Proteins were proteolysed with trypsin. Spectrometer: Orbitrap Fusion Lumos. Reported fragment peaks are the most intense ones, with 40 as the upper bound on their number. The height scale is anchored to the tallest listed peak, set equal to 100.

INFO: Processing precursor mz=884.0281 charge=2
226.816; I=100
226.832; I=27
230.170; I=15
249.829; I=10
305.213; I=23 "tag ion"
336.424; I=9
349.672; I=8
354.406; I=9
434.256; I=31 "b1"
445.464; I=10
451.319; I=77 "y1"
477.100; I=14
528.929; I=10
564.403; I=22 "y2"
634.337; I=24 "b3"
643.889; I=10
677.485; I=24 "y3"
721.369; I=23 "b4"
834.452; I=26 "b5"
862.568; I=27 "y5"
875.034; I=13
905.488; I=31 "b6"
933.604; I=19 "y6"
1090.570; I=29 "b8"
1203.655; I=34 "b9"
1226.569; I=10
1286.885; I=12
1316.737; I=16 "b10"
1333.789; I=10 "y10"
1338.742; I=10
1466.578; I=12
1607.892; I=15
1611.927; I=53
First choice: (+304.21)-EAESIAGQLIK(+304.21) 0.80; or (+304.21)-EAESIAGQLLK(+304.21) 0.15
Measured neutral mass: 1766.042 Da